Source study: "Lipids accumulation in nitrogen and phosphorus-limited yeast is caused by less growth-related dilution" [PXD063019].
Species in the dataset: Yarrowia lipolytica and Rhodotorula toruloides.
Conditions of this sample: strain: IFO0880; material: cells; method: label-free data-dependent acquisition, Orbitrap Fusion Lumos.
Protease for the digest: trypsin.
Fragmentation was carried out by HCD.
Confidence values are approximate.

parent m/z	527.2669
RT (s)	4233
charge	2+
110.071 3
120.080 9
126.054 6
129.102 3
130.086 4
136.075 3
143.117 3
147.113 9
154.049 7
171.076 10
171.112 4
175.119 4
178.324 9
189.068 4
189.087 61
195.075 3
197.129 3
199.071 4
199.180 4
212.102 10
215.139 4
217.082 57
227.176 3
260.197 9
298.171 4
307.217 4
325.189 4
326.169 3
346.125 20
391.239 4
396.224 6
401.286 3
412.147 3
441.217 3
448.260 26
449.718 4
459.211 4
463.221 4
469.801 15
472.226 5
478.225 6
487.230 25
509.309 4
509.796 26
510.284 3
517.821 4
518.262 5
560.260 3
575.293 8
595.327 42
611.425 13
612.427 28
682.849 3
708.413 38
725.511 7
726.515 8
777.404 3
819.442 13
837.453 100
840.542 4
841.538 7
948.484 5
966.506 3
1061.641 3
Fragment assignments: 147.11 is y1 | 260.20 is y2 | 391.24 is y3 | 448.26 is y4 | 595.33 is y5 | 298.17 is y5(2+) | 708.41 is y6 | 837.45 is y7 | 966.51 is y8 | 217.08 is b2 | 346.13 is b3 | 459.21 is b4 | 129.10 is y1-H2O | 130.09 is y1-NH3 | 819.44 is y7-H2O | 948.48 is y8-H2O | 199.07 is b2-H2O | 189.09 is a2 | 518.26 is precursor-H2O(2+) | 189.07 is int GM | 120.08 is F immonium
Best hit: SEELFGMLK - 0.99
Mods: none
Elemental formula: C47H76N10O15S
Error: -1.9 ppm
Explained intensity: 60%
Bond coverage: 8 of 8
Stretches of unproven order: none